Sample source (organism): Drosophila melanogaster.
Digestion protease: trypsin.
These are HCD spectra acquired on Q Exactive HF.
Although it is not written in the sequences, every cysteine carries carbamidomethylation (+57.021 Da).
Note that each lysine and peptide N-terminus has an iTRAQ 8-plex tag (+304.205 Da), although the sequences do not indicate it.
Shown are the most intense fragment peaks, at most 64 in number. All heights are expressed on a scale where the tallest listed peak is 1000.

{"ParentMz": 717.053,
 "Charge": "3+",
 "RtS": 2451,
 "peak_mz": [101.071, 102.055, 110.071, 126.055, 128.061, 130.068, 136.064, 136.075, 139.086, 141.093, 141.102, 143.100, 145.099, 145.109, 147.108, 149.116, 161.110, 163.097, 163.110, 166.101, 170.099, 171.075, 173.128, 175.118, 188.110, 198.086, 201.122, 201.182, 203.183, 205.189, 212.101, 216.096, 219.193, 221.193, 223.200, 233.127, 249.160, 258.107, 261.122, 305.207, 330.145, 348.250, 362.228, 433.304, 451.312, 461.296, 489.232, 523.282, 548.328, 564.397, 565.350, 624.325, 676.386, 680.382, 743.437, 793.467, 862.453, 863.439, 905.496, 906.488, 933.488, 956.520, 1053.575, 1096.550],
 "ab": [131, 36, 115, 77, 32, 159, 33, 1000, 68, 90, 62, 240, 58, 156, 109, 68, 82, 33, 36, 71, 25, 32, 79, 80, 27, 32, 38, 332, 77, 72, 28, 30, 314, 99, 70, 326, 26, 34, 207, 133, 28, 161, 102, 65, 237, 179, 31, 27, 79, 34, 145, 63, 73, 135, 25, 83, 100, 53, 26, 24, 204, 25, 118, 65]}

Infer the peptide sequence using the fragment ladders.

The precursor at m/z 717.053, charge 3+, has a neutral mass of 2148.137 Da.

Series: y; read from: C-terminus; start: water plus a proton (19.018):
y1 451.312: +432.294 = K(+304.21)
y2 565.350: +114.038 = N
y3 680.382: +115.032 = D
y4 793.467: +113.085 = L/I
y5 956.520: +163.053 = Y
y6 1053.575: +97.055 = P
Remainder from the last y ion to MH+: 1095.57 = a gap that this step does not resolve

Reading the b ions from the N-terminus, with a proton (1.007) as the start:
b1 362.228: +361.221 = G with the terminal +304.21
b2 461.296: +99.068 = V
b3 548.328: +87.032 = S
b4 676.386: +128.058 = Q
b? 862.453: +186.067 = perhaps W, or A + D, or E + G (order unknown)
b? 933.488: +71.035 = A
b? 1096.550: +163.062 = Y

From these steps alone: GVSQ[186.067 Da]AYPYLDNK. Mass does not tell L from I, so L stands for either.

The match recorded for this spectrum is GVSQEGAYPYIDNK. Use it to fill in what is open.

186.067 = EG (calculated 186.064)
Its calculated mass is 2148.131 Da, and the precursor gives 2148.137.

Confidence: 0.99
Peaks accounted for: 101.071 [immonium Q], 102.055 [immonium E], 136.075 [immonium Y], 258.107 [EGA internal], 305.207 [cleaved tag], 362.228 [b1], 433.304 [a2], 451.312 [y1], 461.296 [b2], 489.232 [PYID internal], 548.328 [b3], 565.350 [y2], 676.386 [b4], 680.382 [y3], 793.467 [y4], 862.453 [b6], 933.488 [b7], 956.520 [y5], 1053.575 [y6], 1096.550 [b8]